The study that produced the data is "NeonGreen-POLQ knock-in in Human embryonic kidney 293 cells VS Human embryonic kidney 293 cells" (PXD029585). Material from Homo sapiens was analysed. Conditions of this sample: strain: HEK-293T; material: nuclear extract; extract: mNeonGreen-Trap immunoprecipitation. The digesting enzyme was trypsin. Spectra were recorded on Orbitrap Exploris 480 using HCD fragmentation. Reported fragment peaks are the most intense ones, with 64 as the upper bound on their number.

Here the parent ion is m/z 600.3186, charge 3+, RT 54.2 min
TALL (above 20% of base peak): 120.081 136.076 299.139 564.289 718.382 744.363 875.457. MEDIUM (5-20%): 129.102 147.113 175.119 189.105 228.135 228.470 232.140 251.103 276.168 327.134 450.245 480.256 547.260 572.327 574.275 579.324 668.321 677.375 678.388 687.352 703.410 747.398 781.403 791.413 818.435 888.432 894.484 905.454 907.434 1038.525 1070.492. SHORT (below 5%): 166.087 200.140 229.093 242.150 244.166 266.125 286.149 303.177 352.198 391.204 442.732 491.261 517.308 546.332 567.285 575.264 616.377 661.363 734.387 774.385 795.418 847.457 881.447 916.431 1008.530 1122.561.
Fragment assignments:
mz,ion
175.119,y1+
303.177,y2+
450.245,y3+
564.289,y4+
677.375,y5+
791.413,y6+
905.454,y7+
352.198,b3+
480.256,b4+
579.324,b5+
678.388,b6+
781.403,b7+
391.204,b7++
894.484,b8+
1008.530,b9+
1122.561,b10+
286.149,y2-NH3+
547.260,y4-NH3+
774.385,y6-NH3+
888.432,y7-NH3+
661.363,b6-NH3+
120.081,immonium F
Best match: LTHQVVCINNINFQR
Match confidence: 99%
Other candidates: n/a
Theoretical neutral mass: 1797.9308 Da | Precursor error: +1.7 ppm | Backbone bonds with an ion: 12 of 14 | Precursor neutral mass: 1797.934 Da | Order taken from the database: L1-H3